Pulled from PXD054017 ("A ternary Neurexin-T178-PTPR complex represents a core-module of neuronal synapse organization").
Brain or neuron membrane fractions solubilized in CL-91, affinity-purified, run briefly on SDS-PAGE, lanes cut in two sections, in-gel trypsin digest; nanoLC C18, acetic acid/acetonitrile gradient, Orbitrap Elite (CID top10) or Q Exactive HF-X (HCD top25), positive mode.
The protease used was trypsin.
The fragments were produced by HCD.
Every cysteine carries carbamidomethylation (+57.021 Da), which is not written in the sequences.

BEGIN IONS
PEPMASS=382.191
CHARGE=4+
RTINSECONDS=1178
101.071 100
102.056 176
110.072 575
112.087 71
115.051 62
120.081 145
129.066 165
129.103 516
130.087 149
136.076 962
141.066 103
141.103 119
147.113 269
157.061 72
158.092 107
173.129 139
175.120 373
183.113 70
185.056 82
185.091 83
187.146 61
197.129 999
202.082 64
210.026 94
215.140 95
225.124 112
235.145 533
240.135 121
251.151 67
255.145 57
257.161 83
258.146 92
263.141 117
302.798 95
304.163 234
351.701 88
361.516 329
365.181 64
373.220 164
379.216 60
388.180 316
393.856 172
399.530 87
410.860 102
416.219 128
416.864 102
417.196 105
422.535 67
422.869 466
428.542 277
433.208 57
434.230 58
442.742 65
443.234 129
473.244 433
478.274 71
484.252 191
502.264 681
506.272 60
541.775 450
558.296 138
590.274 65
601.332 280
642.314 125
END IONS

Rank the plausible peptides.
ELSNHNERIEER
P(correct): 0.99

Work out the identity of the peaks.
[(175.120, "y1"), (304.163, "y2"), (433.208, "y3"), (351.701, "y5 2+"), (416.219, "y6 2+"), (473.244, "y7 2+"), (541.775, "y8 2+"), (361.516, "y8 3+"), (399.530, "y9 3+"), (642.314, "y10 2+"), (428.542, "y10 3+"), (365.181, "b9 3+"), (158.092, "y1-NH3"), (590.274, "y9-NH3 2+"), (225.124, "b2-H2O"), (102.056, "a1"), (215.140, "a2"), (110.072, "imm. H"), (112.087, "imm. R-NH3")]

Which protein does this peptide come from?
CLIP-associating protein 2 (Clasp2, Q8BRT1, Mus musculus), residues 1058 to 1069 (not unique: other genes encoding it, 2).

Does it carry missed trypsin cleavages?
Yes; the enzyme missed 1, after R8.